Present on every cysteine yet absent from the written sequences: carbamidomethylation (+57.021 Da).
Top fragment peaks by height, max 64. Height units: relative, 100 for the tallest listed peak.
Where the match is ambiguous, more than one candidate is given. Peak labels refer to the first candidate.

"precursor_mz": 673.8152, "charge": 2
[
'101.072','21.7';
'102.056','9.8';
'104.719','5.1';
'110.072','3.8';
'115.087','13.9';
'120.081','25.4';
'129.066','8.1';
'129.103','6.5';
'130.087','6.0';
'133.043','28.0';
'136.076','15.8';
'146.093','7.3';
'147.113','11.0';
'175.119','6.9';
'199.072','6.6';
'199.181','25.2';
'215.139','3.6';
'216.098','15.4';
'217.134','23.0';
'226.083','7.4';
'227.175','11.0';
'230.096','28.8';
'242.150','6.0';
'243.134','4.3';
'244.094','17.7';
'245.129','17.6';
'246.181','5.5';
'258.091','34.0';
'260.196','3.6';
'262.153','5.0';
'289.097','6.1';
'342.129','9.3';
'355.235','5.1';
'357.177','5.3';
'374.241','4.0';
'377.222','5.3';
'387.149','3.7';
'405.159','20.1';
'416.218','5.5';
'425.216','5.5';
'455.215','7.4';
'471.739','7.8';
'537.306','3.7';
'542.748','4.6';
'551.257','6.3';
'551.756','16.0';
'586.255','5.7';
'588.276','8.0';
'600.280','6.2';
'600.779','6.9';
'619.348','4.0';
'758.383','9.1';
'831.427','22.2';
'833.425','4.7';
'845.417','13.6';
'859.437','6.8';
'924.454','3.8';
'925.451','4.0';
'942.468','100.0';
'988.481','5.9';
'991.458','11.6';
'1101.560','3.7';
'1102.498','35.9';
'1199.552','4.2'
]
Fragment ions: 175.119 [y1 +R], 262.153 [y2 +S], 425.216 [y3 +Y], 588.276 [y4 +Y], 758.383 [y6 +GL], 845.417 [y7 +S], 942.468 [y8 +P], 471.739 [y8^2], 1102.498 [y9 +C], 551.756 [y9^2], 1199.552 [y10 +P], 600.280 [y10^2], 245.129 [b2 +FP], 405.159 [b3 +C], 924.454 [y8-H2O], 925.451 [y8-NH3], 542.748 [y9-H2O^2], 387.149 [b3-H2O], 217.134 [a2], 230.096 [internal PC-CO], 258.091 [internal PC], 120.081 [Imm-F], 133.043 [Imm-C(cam)], 136.076 [Imm-Y], 600.779 [y10^2 M+1]
Best hit: FPCPSGLYYSR (near certain, 99%)
Chemical formula: C62H87N15O17S
Precursor mass error: +2.5 ppm
Explained intensity: 57%
Observed mass: 1345.616 Da

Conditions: Protease for the digest: trypsin. Method used for fragmentation: HCD.